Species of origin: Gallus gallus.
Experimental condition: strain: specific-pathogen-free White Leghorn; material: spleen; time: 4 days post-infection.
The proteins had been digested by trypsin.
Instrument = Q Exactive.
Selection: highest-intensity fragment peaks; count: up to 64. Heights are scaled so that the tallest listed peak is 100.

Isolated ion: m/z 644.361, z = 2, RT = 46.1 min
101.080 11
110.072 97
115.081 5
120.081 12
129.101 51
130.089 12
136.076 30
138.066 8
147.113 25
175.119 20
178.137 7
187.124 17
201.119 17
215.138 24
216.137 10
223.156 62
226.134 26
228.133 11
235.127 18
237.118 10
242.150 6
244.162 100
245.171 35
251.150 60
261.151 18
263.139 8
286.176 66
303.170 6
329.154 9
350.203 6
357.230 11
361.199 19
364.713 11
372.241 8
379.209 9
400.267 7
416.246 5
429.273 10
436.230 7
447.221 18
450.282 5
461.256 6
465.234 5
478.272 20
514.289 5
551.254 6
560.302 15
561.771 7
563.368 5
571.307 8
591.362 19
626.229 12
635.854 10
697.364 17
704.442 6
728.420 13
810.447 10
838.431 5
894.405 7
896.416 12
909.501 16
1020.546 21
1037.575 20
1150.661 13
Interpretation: HLQVLHIGENK [99%]
PTMs: none; Explained intensity: 48%; Bond coverage: 9 of 10; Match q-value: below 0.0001; Measured neutral mass: 1286.707 Da; Stretches of unproven order: G8-E9
Fragment ions:
110.072 → imm H
223.156 → a2
251.150 → b2
129.101 → y1-18
147.113 → y1
1020.546 → y9-17
1037.575 → y9
478.272 → b4
361.199 → b3-18
591.362 → b5
447.221 → y4
697.364 → y6
560.302 → y5
1150.661 → y10
728.420 → b6
228.133 → internal QV
364.713 → b6^2
810.447 → y7
635.854 → parent-17^2
379.209 → b3
571.307 → b10^2
461.256 → b4-17
242.150 → internal LQ
563.368 → a5
514.289 → b9^2
450.282 → a4